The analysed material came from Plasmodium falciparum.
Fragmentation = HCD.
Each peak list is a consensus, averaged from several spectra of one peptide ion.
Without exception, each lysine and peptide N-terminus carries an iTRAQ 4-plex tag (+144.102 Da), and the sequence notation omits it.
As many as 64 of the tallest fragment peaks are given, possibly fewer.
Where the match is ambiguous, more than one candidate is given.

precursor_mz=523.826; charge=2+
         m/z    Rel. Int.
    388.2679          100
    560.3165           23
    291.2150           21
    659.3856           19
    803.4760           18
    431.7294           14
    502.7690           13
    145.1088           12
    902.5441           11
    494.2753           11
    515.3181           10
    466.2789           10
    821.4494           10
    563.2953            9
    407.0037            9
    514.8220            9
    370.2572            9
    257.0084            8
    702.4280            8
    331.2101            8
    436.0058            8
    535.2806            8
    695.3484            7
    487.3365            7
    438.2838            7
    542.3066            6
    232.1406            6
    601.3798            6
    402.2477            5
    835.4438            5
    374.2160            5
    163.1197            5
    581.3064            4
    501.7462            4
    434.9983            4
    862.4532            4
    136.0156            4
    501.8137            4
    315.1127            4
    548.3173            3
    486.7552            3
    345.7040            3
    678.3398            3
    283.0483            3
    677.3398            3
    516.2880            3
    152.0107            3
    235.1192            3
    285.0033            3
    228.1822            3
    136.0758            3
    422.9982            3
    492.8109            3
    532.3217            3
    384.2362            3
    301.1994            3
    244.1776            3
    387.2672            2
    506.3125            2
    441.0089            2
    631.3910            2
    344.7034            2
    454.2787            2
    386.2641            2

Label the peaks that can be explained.
whole tag 145.1088; b1 244.1776; y1 291.2150; y2-H2O 370.2572; y2 388.2679; y3 487.3365; precursor-H2O 2+ 514.8220; precursor-NH3 2+ 515.3181; a4 532.3217; b4-H2O 542.3066; b4 560.3165; y4 601.3798; a5 631.3910; b5 659.3856; y5 702.4280; y6 803.4760

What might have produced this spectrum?
* VTTNVPK (99%)

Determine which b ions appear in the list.
b1, b4 and b5.

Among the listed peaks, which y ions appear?
y1, y2, y3, y4, y5 and y6.